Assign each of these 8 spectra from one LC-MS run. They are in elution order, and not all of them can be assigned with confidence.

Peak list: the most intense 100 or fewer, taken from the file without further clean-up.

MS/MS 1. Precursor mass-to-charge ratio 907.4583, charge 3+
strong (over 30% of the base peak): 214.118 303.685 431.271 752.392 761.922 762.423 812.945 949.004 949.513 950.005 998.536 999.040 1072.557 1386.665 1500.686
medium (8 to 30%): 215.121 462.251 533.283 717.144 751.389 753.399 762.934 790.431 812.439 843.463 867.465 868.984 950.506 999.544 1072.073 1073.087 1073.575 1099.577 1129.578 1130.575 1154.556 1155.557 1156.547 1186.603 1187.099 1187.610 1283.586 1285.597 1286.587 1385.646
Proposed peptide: SATSNDFVC[+57.0215]LTPGIRPAGSAIGDQKR picked at isotope +2
Confidence: leaning, 75%
Lower-ranked matches: SATSN[+0.9840]DFVC[+57.0215]LTPGIRPAGSAIGDQKR picked at isotope +1 [doubtful, 15%]
Deamidation and a 13C precursor both add about 1 Da.
Fragment matches (top candidate):
431.271 → y3
761.922 → y15²⁺
762.423 → y15²⁺ isotope
812.439 → y16²⁺
812.945 → y16²⁺ isotope
868.984 → y17²⁺
949.004 → y18²⁺
949.513 → y18²⁺ isotope
998.536 → y19²⁺
999.040 → y19²⁺ isotope
999.544 → y19²⁺ 2nd isotope
1072.073 → y20²⁺
1099.577 → y11
1129.578 → y21²⁺
1186.603 → y22²⁺
1187.099 → y22²⁺ isotope
1187.610 → y22²⁺ 2nd isotope

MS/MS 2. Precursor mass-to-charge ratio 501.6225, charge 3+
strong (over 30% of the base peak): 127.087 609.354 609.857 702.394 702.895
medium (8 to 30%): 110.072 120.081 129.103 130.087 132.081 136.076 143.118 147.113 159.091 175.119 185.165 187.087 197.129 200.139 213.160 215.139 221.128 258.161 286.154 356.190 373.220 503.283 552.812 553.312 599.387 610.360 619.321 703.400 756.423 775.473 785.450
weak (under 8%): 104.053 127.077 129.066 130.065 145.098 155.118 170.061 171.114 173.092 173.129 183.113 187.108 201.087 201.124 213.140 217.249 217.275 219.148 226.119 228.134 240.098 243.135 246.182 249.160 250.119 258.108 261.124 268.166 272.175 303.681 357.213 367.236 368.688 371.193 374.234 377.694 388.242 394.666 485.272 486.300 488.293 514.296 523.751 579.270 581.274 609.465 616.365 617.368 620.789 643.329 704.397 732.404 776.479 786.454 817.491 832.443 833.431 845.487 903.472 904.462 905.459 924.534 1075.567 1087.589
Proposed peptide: IVITATAESIEQVK picked at isotope +1
Confidence: confident, 99%
Modifications: none
Fragment matches:
129.103 → y1-H2O
130.087 → y1-NH3
147.113 → y1
185.165 → a2
213.160 → b2
243.135 → y4-H2O²⁺
246.182 → y2
357.213 → y3-NH3
374.234 → y3
485.272 → y4-H2O
503.283 → y4
599.387 → b6
616.365 → y5
617.368 → y5 isotope
832.443 → y7
903.472 → y8
1075.567 → y10

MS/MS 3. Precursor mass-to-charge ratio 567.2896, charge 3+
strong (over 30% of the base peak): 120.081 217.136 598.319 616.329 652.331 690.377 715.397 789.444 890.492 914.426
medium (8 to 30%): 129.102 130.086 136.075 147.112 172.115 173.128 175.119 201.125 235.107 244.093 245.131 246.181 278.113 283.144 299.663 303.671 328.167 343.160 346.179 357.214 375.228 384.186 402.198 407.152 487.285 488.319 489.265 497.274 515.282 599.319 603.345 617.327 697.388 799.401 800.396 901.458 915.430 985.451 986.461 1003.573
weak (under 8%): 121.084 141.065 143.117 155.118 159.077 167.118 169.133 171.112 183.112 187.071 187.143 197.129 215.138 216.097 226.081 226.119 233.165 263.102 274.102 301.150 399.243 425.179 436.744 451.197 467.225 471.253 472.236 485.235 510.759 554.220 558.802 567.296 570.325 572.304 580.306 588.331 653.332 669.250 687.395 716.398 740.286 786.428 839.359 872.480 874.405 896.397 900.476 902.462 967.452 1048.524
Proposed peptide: KGDTITVADFYNEVK
Confidence: confident, 99%
Modifications: none
Termini: one end was not made by the enzyme
Fragment matches:
120.081 → Imm-F
121.084 → Imm-F isotope
129.102 → y1-H2O
130.086 → y1-NH3
136.075 → Imm-Y
143.117 → VA-CO internal
147.112 → y1
159.077 → AD-CO internal
171.112 → VA internal
173.128 → TV-CO internal
183.112 → TV-H2O internal
187.071 → AD internal
187.143 → TI-CO internal
197.129 → TI-H2O internal
201.125 → TV internal
215.138 → TI internal
216.097 → NE-CO internal
226.081 → NE-H2O internal
235.107 → DF-CO internal
244.093 → NE internal
246.181 → y2
263.102 → DF internal
274.102 → GDT internal
278.113 → YN internal
283.144 → b3-H2O
299.663 → b6-H2O²⁺
301.150 → b3
343.160 → NEV internal
357.214 → y3-H2O
375.228 → y3
384.186 → b4-H2O
402.198 → b4
407.152 → YNE internal
425.179 → FYN internal
471.253 → y4-H2O
472.236 → y4-NH3
487.285 → a5
489.265 → y4
497.274 → b5-H2O
515.282 → b5
554.220 → FYNE internal
588.331 → a6
598.319 → b6-H2O
599.319 → b6-H2O isotope
616.329 → b6
617.327 → b6 isotope
652.331 → y5
653.332 → y5 isotope
697.388 → b7-H2O
715.397 → b7
716.398 → b7 isotope
786.428 → b8
799.401 → y6
800.396 → y6 isotope
901.458 → b9
902.462 → b9 isotope
914.426 → y7
915.430 → y7 isotope
967.452 → y8-H2O
985.451 → y8
986.461 → y8 isotope
1048.524 → b10

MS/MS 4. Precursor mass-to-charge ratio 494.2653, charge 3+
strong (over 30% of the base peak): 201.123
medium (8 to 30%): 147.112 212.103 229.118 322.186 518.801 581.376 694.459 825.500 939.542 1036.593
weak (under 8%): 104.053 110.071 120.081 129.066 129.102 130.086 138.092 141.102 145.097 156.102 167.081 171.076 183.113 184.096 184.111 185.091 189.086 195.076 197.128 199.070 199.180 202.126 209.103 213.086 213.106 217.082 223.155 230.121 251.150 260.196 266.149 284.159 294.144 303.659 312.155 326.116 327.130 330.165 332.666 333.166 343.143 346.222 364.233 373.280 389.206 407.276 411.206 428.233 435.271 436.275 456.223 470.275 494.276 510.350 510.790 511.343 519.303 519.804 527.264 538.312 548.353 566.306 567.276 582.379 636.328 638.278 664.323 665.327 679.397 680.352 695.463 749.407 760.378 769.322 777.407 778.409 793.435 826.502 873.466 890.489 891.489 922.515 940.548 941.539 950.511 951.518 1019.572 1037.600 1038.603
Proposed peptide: DLTDPNMLAHLLK
Confidence: confident, 99%
Modifications: none
Termini: one end was not made by the enzyme
Fragment matches:
104.053 → Imm-M
110.071 → Imm-H
129.102 → y1-H2O
130.086 → y1-NH3
147.112 → y1
185.091 → DP-CO internal
189.086 → TD-CO internal
199.070 → TD-H2O internal
201.123 → a2
202.126 → a2 isotope
209.103 → AH internal
212.103 → PN internal
213.086 → DP internal
213.106 → PN internal isotope
217.082 → TD internal
223.155 → HL-CO internal
229.118 → b2
230.121 → b2 isotope
251.150 → HL internal
260.196 → y2
312.155 → b3-H2O
322.186 → LAH internal
327.130 → DPN internal
330.165 → b3
343.143 → PNM internal
364.233 → HLL internal
373.280 → y3
435.271 → LAHL internal
436.275 → LAHL internal isotope
470.275 → y8²⁺
518.801 → y9²⁺
519.303 → y9²⁺ isotope
519.804 → y9²⁺ 2nd isotope
527.264 → PNMLA internal
581.376 → y5
582.379 → y5 isotope
638.278 → b6-H2O
664.323 → PNMLAH internal
665.327 → PNMLAH internal isotope
694.459 → y6
695.463 → y6 isotope
769.322 → b7-H2O
825.500 → y7
826.502 → y7 isotope
922.515 → y8-NH3
939.542 → y8
940.548 → y8 isotope
1019.572 → y9-NH3
1036.593 → y9
1037.600 → y9 isotope
1038.603 → y9 2nd isotope

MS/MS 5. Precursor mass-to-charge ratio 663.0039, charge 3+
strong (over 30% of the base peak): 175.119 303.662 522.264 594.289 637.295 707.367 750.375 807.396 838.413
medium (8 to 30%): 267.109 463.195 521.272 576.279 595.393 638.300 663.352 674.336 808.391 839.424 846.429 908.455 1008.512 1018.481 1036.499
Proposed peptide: EHVDLIMLGATGLN[+0.9840]AFER
Confidence: confident, 99%
Modifications: deamidation on N14
Fragment matches:
175.119 → y1
267.109 → b2
463.195 → b4-H2O
522.264 → y4
576.279 → b5-H2O
594.289 → b5
637.295 → y5
638.300 → y5 isotope
707.367 → b6
750.375 → y6
807.396 → y7
838.413 → b7
839.424 → b7 isotope
908.455 → y8
1008.512 → b9
1018.481 → y10-H2O
1036.499 → y10

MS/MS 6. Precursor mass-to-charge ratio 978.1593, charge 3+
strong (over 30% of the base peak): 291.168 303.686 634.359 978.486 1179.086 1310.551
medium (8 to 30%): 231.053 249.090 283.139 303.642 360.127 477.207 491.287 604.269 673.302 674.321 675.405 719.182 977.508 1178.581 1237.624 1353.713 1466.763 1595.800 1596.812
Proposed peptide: VVETM[+15.9949]PNAMFTVELENGHQILATVSGK picked at isotope +1
Confidence: doubtful, 30%
Lower-ranked matches: VVETMPNAM[+15.9949]FTVELENGHQILATVSGK picked at isotope +1 [doubtful, 25%]; other [tentative, 45%]
Too few site-determining ions to place the modification firmly.
Fragment matches (top candidate):
283.139 → PNA internal
291.168 → y3
491.287 → y5
675.405 → y7
1178.581 → y22²⁺
1179.086 → y22²⁺ isotope
1353.713 → y13

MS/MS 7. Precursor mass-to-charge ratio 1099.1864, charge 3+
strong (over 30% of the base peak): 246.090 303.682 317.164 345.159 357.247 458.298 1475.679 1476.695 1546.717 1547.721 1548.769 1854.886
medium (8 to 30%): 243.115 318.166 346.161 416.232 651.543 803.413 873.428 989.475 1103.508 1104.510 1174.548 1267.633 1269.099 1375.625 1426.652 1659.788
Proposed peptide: GMGVVTN[+0.9840]TGMYTEVGHIAGMLANADETDTPLK picked at isotope +1
Confidence: leaning, 65%
Lower-ranked matches: GMGVVTNTGMYTEVGHIAGMLANADETDTPLK picked at isotope +2 [doubtful, 20%]
Deamidation and a 13C precursor both add about 1 Da.
Fragment matches (top candidate):
246.090 → b3
317.164 → a4
318.166 → a4 isotope
345.159 → b4
346.161 → b4 isotope
357.247 → y3
458.298 → y4
803.413 → y7
989.475 → y9
1103.508 → y10
1104.510 → y10 isotope
1174.548 → y11
1375.625 → y26²⁺
1475.679 → y14
1546.717 → y15
1547.721 → y15 isotope
1659.788 → y16

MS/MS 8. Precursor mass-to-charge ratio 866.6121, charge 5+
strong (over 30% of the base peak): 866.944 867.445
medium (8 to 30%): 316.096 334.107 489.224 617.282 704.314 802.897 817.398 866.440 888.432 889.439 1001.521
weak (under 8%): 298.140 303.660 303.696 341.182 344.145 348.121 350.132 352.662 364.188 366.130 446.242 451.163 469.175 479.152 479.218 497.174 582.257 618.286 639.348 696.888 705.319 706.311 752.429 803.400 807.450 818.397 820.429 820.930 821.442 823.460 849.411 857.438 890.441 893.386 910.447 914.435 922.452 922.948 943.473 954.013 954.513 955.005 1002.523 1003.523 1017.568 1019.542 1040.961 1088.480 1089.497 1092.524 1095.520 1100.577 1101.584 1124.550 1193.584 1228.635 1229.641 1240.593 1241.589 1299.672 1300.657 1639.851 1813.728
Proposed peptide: MDSYLSDFSDDLLVGHWHGDMPGLPDKAQVLAISQGC[+57.0215]PR picked at isotope +1
Confidence: fairly confident, 90%
Modifications: carbamidomethylation on C37
Fragment matches:
316.096 → b3-H2O
334.107 → b3
341.182 → PDK internal
344.145 → y6-NH3²⁺
348.121 → DSY-H2O internal
350.132 → SDF internal
352.662 → y6²⁺
364.188 → SYL internal
366.130 → DSY internal
469.175 → a4
479.152 → b4-H2O
489.224 → y4
497.174 → b4
617.282 → y5
618.286 → y5 isotope
639.348 → PDKAQV internal
704.314 → y6
705.319 → y6 isotope
817.398 → y7
818.397 → y7 isotope
820.429 → y15²⁺
820.930 → y15²⁺ isotope
888.432 → y8
889.439 → y8 isotope
890.441 → y8 2nd isotope
954.013 → y18²⁺
954.513 → y18²⁺ isotope
1001.521 → y9
1002.523 → y9 isotope
1003.523 → y9 2nd isotope
1019.542 → y19²⁺
1088.480 → b19²⁺
1100.577 → y10
1101.584 → y10 isotope
1228.635 → y11
1229.641 → y11 isotope
1299.672 → y12
1639.851 → y15

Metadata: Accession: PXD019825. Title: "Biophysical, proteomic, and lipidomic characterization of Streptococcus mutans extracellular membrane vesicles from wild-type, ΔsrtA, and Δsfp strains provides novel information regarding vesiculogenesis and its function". Sampled organism(s): Streptococcus mutans serotype C. Conditions of this sample: material: cytoplasmic membrane; medium: Terleckyj defined medium; genotype: wild type. Digestion of the proteins employed trypsin. What were the spectra measured on? Q Exactive HF.